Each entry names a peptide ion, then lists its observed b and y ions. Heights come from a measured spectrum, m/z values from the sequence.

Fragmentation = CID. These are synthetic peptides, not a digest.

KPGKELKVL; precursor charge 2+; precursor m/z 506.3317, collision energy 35
```
226.155 7 = b2+
231.170 8 = y2+
283.176 1 = b3+
301.200 2 = y5++
327.203 2 = b6++
359.265 4 = y3+
391.250 22 = b7++
393.758 2 = y7++
411.271 3 = b4+
440.784 100 = b8++
442.284 30 = y8++
472.349 10 = y4+
540.314 5 = b5+
601.392 6 = y5+
653.398 12 = b6+
729.487 3 = y6+
781.493 21 = b7+
786.508 12 = y7+
880.561 2 = b8+
883.561 22 = y8+
```

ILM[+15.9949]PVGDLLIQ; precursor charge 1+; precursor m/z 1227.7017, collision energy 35
```
374.211 2 = b3+
570.332 6 = b5+
658.377 2 = y6+
742.380 8 = b7+
854.498 34 = y8+
855.464 34 = b8+
968.549 82 = b9+
1001.534 20 = y9+
1081.633 100 = b10+
1114.618 2 = y10+
```

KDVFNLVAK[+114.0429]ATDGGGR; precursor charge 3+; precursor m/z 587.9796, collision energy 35
```
232.140 2 = y2+
244.129 2 = b2+
289.162 3 = y3+
317.151 1 = y7++
343.198 6 = b3+
346.183 47 = y4+
359.200 2 = b6++
408.734 4 = b7++
438.220 42 = y8++
444.253 5 = b8++
461.210 45 = y5+
473.739 81 = y9++
490.266 10 = b4+
523.273 25 = y10++
562.258 97 = y6+
565.322 20 = b9++
579.815 8 = y11++
600.840 11 = b10++
604.309 17 = b5+
633.295 100 = y7+
636.836 10 = y12++
651.364 16 = b11++
708.878 33 = b12++
710.371 13 = y13++
717.393 42 = b6+
737.388 2 = b13++
759.905 7 = y14++
765.899 2 = b14++
794.410 2 = b15++
816.461 74 = b7+
817.418 96 = y15++
875.433 11 = y8+
887.499 35 = b8+
946.470 23 = y9+
1045.538 3 = y10+
1129.636 1 = b9+
```

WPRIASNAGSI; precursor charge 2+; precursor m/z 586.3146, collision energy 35
```
219.134 9 = y2+
276.155 4 = y3+
284.139 4 = b2+
347.193 3 = y4+
356.200 12 = b6++
413.222 4 = b7++
440.240 28 = b3+
444.749 4 = y9++
448.741 7 = b8++
461.235 3 = y5+
477.251 19 = b9++
493.275 12 = y10++
520.767 100 = b10++
548.267 9 = y6+
553.325 10 = b4+
619.305 4 = y7+
624.362 9 = b5+
711.394 6 = b6+
732.389 4 = y8+
825.437 15 = b7+
888.490 6 = y9+
896.474 22 = b8+
953.495 15 = b9+
985.543 4 = y10+
1040.527 9 = b10+
```

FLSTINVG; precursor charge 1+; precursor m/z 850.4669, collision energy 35
```
261.160 2 = b2+
402.235 1 = y4+
449.239 2 = b4+
503.282 2 = y5+
562.324 18 = b5+
590.314 5 = y6+
676.366 10 = b6+
775.435 100 = b7+
```

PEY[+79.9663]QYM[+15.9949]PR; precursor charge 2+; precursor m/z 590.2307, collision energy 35
```
175.119 5 = y1+
227.103 6 = b2+
272.172 17 = y2+
355.668 3 = y5++
419.207 6 = y3+
470.132 10 = b3+
477.183 6 = y6++
541.704 22 = y7++
582.270 100 = y4+
598.191 2 = b4+
710.329 4 = y5+
761.254 5 = b5+
908.290 9 = b6+
953.359 25 = y6+
1005.342 5 = b7+
1082.401 2 = y7+
```

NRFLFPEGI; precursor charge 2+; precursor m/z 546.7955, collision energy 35
```
189.123 3 = y2+
271.151 2 = b2+
388.216 2 = b6++
415.219 100 = y4+
418.220 2 = b3+
452.737 3 = b7++
481.248 18 = b8++
531.304 32 = b4+
562.287 32 = y5+
678.372 100 = b5+
775.425 1 = b6+
822.440 3 = y7+
904.468 11 = b7+
961.489 4 = b8+
```

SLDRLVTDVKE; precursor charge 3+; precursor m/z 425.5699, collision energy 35
```
148.060 2 = y1+
201.123 15 = b2+
276.155 2 = y2+
293.171 3 = b5++
296.153 17 = y5++
316.150 1 = b3+
342.706 32 = b6++
345.687 4 = y6++
375.224 16 = y3+
393.229 12 = b7++
402.229 2 = y7++
450.743 5 = b8++
472.251 5 = b4+
480.280 3 = y8++
490.251 12 = y4+
537.793 100 = y9++
564.325 4 = b10++
585.336 12 = b5+
591.298 64 = y5+
594.335 5 = y10++
684.404 12 = b6+
690.367 2 = y6+
999.547 1 = b9+
```

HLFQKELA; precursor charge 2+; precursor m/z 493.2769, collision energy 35
```
203.139 8 = y2+
251.150 48 = b2+
327.690 2 = b5++
332.182 2 = y3+
392.211 23 = b6++
398.219 9 = b3+
424.747 2 = y7++
448.753 100 = b7++
460.277 8 = y4+
526.277 15 = b4+
588.335 7 = y5+
654.372 11 = b5+
735.404 59 = y6+
783.415 7 = b6+
848.488 11 = y7+
896.499 1 = b7+
```

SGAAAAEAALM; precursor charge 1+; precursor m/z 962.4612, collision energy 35
```
429.209 2 = b6+
558.252 4 = b7+
605.296 2 = y6+
629.289 9 = b8+
700.326 42 = b9+
813.410 100 = b10+
```

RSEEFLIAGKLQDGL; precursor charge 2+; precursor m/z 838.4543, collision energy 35
```
244.140 2 = b2+
373.183 8 = b3+
473.753 4 = b8++
502.226 23 = b4+
545.293 6 = y5+
566.311 12 = b10++
622.854 4 = b11++
649.294 33 = b5+
652.366 4 = y12++
673.388 4 = y6+
686.883 4 = b12++
716.888 17 = y13++
730.409 4 = y7+
744.396 10 = b13++
760.404 8 = y14++
762.378 100 = b6+
772.907 60 = b14++
801.446 6 = y8+
914.531 21 = y9+
1003.521 8 = b9+
1027.615 8 = y10+
1131.616 31 = b10+
1174.683 8 = y11+
1303.726 6 = y12+
```